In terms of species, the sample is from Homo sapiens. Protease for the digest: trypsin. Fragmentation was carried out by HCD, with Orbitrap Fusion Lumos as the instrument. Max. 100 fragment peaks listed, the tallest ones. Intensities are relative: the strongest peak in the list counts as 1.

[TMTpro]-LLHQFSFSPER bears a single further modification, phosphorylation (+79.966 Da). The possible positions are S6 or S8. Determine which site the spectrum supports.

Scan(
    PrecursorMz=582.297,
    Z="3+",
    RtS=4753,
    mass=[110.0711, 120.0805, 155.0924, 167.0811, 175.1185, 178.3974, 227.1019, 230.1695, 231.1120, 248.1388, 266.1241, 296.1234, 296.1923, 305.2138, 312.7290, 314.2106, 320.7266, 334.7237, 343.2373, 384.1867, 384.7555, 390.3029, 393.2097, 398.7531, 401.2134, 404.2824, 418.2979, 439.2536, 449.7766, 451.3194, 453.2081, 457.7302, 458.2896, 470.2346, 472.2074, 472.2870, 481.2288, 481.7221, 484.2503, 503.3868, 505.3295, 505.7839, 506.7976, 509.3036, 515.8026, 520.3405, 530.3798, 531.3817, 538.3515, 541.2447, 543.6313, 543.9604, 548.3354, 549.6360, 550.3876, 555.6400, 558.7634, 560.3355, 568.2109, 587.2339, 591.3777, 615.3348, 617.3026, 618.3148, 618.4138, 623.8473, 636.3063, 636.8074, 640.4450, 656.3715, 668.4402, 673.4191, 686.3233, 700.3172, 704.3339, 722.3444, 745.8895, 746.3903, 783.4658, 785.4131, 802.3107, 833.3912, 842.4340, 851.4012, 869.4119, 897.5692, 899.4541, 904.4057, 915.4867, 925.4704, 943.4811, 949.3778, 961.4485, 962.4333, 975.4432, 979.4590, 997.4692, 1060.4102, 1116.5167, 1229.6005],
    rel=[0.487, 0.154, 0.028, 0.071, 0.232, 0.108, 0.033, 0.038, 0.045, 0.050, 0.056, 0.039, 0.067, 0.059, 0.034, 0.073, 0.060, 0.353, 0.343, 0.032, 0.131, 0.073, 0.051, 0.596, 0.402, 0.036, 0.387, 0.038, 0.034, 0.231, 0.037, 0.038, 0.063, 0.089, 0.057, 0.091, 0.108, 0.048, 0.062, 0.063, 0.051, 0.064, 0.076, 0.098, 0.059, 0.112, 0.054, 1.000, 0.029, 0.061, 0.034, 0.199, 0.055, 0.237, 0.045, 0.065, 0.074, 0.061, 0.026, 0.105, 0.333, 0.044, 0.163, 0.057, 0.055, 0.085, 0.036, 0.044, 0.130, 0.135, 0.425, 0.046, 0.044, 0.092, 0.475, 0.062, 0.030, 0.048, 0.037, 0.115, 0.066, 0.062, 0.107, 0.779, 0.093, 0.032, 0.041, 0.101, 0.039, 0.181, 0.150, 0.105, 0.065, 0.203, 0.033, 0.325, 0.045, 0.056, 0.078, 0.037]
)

Answer: S8 ([TMTpro]-LLHQFSFS[Phospho]PER). Compatible with b6 2+ at 515.8026 and y4 at 568.2109: S8. Not compatible: S6.

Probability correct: 99%
Peak identities:
110.0711	immonium H
120.0805	immonium F
175.1185	y1
227.1019	int. PE
266.1241	int. HQ
305.2138	whole tag
334.7237	b3 2+
384.1867	y3-NH3
390.3029	a1
398.7531	b4 2+
401.2134	y3
418.2979	b1
470.2346	y4-H3PO4
472.2870	b5 2+
503.3868	a2
506.7976	b6-H2O 2+
515.8026	b6 2+
531.3817	b2
549.6360	p-H3PO4 3+
558.7634	y9-H3PO4 2+
568.2109	y4
617.3026	y5-H3PO4
623.8473	b8-H3PO4 2+
640.4450	a3
668.4402	b3
704.3339	y6-H3PO4
802.3107	y6
851.4012	y7-H3PO4
949.3778	y7
979.4590	y8-H3PO4
1060.4102	y8-NH3
1116.5167	y9-H3PO4
1229.6005	y10-H3PO4